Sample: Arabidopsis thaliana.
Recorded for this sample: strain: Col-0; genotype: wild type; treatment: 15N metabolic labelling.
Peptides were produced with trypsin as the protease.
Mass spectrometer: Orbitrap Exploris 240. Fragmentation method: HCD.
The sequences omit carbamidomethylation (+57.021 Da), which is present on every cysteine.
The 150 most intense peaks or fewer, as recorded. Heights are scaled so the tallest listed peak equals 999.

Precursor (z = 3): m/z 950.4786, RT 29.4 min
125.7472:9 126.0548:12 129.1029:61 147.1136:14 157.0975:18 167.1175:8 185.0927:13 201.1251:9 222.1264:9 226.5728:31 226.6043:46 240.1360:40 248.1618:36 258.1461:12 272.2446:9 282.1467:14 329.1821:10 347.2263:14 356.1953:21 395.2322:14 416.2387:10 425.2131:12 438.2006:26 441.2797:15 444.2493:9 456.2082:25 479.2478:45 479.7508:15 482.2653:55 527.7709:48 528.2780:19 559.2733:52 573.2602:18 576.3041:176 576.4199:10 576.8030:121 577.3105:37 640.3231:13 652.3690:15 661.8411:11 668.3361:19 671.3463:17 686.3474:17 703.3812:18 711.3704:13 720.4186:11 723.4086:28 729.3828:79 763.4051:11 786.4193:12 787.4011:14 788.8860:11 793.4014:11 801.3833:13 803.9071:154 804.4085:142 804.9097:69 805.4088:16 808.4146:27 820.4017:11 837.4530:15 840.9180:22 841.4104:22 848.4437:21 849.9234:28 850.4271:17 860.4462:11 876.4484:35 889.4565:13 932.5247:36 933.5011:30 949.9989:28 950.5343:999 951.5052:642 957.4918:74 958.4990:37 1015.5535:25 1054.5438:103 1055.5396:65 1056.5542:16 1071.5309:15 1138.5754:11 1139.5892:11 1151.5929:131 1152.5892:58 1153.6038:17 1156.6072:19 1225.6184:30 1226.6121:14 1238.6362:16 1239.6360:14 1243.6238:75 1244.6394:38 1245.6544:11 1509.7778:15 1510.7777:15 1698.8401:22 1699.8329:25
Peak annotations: 129.1029 = y1-H2O | 147.1136 = y1 | 157.0975 = internal-SP-CO | 185.0927 = internal-SP | 201.1251 = internal-IS | 240.1360 = b2-H2O | 248.1618 = y2 | 258.1461 = b2 | 282.1467 = internal-SPP | 329.1821 = b3 | 347.2263 = y3 | 395.2322 = internal-ISPP | 456.2082 = internal-PPSSS | 479.2478 = y9^2 | 479.7508 = y9^2 13C | 527.7709 = y10^2 | 573.2602 = b5 | 576.3041 = y11^2 | 576.8030 = y11^2 13C | 661.8411 = b12-H2O^2 | 668.3361 = b6-H2O | 686.3474 = b6 | 803.9071 = y16^2 | 804.4085 = y16^2 13C | 804.9097 = y16^2 13C2 | 805.4088 = y16^2 13C3 | 840.9180 = b16-H2O^2 | 849.9234 = b16^2 | 850.4271 = b16^2 13C | 860.4462 = y8 | 889.4565 = b17-H2O^2 | 957.4918 = y9 | 958.4990 = y9 13C | 1054.5438 = y10 | 1055.5396 = y10 13C | 1138.5754 = b10-H2O | 1151.5929 = y11 | 1152.5892 = y11 13C | 1156.6072 = b10 | 1225.6184 = b11-H2O | 1226.6121 = b11-H2O 13C | 1238.6362 = y12 | 1239.6360 = y12 13C | 1243.6238 = b11 | 1509.7778 = y15 | 1510.7777 = y15 13C | 1698.8401 = b16 | 1699.8329 = b16 13C
Candidate: EKAEDIDKNISPPSSSPPPPSAEEVTK, probability 99%
PTMs: none
Formula: C122H197N31O47
Explained intensity: 42%
Cleavages seen: 15 of 26
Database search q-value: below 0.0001
Stretches of unproven order: E1-K2, E4-D5, D7-I10, P13-S15, P20-E24